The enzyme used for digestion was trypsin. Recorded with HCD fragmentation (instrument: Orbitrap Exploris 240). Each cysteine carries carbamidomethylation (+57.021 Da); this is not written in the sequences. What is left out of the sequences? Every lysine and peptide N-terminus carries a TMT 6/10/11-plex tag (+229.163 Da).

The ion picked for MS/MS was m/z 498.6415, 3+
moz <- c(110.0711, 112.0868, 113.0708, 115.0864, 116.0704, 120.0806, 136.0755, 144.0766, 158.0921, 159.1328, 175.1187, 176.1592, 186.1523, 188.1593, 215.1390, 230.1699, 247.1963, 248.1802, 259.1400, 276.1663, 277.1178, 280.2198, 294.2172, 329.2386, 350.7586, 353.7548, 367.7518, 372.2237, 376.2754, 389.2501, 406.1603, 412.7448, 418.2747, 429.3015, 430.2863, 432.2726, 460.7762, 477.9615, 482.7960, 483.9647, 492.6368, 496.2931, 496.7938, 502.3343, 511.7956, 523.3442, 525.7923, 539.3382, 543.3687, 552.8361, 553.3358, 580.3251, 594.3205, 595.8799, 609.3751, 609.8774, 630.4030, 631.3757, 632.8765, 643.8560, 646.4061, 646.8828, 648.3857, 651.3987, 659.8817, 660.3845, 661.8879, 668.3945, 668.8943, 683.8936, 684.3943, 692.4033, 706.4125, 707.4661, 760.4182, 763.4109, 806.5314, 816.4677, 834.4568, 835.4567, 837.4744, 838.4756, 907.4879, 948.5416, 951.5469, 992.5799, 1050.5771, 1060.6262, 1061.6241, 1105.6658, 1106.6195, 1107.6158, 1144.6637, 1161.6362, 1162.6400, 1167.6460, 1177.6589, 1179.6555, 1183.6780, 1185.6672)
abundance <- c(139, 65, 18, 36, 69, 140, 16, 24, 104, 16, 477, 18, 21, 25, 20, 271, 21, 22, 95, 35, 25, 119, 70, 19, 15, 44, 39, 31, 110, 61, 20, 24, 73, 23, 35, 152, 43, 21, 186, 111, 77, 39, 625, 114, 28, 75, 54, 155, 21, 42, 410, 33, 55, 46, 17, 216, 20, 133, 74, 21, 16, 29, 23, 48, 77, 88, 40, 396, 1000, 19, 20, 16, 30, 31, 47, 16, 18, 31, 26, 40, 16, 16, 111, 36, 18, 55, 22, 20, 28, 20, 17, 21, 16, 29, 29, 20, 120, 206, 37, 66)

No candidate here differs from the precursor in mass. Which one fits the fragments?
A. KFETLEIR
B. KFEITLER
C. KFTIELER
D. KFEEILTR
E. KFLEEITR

D, KFEEILTR.

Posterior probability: 99%
Marked peaks:
175.12 → y1
276.17 → y2
389.25 → y3
502.33 → y4
631.38 → y5
760.42 → y6
907.49 → y7
294.22 → b1(2+)
367.75 → b2(2+)
432.27 → b3(2+)
992.58 → b4
496.79 → b4(2+)
1105.67 → b5
553.34 → b5(2+)
609.88 → b6(2+)
158.09 → y1-NH3
259.14 → y2-NH3
372.22 → y3-NH3
651.40 → b7-H2O(2+)
492.64 → p-H2O(3+)
406.16 → int FEE
112.09 → R-NH3 immonium
120.08 → F immonium
230.17 → cleaved tag